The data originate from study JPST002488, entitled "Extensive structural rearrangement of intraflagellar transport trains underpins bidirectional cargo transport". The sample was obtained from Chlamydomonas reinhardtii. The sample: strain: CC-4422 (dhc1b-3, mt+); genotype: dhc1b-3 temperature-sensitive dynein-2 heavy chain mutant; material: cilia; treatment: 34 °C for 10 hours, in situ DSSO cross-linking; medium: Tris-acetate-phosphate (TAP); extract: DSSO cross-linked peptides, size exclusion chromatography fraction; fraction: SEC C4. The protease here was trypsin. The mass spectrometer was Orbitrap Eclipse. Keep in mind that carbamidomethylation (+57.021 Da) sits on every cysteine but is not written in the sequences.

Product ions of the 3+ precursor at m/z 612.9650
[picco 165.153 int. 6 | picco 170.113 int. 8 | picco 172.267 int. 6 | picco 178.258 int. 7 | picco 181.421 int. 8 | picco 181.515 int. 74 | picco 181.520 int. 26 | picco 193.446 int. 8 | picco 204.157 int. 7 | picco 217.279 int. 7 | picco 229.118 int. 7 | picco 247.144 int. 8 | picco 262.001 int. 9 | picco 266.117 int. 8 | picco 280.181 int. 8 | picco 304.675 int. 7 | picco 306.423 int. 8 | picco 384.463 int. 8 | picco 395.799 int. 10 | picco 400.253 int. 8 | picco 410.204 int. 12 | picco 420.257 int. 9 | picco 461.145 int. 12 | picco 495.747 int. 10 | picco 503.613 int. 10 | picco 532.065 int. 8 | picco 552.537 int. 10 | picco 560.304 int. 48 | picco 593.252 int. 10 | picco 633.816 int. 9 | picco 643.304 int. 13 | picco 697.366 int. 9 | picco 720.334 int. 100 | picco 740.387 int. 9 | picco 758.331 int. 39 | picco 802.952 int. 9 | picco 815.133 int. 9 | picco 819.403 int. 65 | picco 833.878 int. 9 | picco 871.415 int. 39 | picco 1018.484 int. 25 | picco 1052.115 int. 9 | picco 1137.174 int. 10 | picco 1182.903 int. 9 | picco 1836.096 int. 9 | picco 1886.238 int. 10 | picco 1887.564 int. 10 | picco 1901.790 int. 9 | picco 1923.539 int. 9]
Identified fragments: y(5) = 560.30 | y(6) +C = 720.33 | y(7) +V = 819.40 | y(7)++ = 410.20 | b(6) = 643.30 | b(7) +D = 758.33 | b(8) +L = 871.42 | b(9) +F = 1018.48 | int(LD) = 229.12 | int(FV) = 247.14 | int(CGDQ) = 461.15
Possible peptides:
1) DDNKGLDLFVCGDQIK 90%
Modified residues: only the fixed ones
Calculated mass: 1835.8724 Da
Precursor mass error: +0.4 ppm
Share of listed intensity explained: 47%
Bond coverage: 6 of 15
Protein: aspartate-semialdehyde dehydrogenase (CHLRE_09g389689v5, A8J173)
Protein's organism: Chlamydomonas reinhardtii